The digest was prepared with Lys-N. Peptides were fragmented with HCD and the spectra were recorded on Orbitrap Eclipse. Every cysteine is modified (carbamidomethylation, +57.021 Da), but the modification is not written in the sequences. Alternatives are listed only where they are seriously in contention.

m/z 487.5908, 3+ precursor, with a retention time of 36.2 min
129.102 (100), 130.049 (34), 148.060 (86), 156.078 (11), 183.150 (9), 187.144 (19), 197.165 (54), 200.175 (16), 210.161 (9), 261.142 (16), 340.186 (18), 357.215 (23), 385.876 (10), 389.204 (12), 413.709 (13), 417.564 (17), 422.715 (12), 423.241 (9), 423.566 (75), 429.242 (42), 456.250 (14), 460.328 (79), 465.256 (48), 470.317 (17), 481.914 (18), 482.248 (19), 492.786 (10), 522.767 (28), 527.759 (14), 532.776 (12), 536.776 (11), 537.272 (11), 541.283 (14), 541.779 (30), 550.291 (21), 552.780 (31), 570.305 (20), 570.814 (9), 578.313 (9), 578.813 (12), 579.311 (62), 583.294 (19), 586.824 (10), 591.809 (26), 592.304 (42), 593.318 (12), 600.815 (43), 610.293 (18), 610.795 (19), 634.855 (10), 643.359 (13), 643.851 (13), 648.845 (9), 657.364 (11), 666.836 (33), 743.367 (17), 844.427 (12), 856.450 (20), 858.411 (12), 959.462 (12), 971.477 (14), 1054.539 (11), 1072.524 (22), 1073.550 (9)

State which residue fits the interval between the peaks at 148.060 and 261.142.
Observed difference: 113.082. Matching residue: leucine or isoleucine (L/I). Residue mass: 113.084.

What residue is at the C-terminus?
It is glutamate (E).

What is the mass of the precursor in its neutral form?
M = (m/z − 1.00728) × 3 = 1459.751 Da.

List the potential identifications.
KLDLRDDKDTIE (prob. 99%)

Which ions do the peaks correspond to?
130.049 = y1-18, 148.060 = y1, 261.142 = y2, 340.186 = b3-17, 357.215 = b3, 481.914 = p-17^3+, 482.248 = p-17^3+ isotope, 541.283 = b9-18^2+, 541.779 = b9-17^2+, 550.291 = b9^2+, 552.780 = y9^2+, 591.809 = b10-18^2+, 592.304 = b10-17^2+, 600.815 = b10^2+, 610.293 = y10^2+, 610.795 = y10^2+ isotope, 648.845 = b11-17^2+, 657.364 = b11^2+, 666.836 = y11^2+, 856.450 = b7

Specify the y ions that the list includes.
y1, y2, y9, y10 and y11.

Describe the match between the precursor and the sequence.
Error -0.9 ppm vs. calculated m/z 487.5912.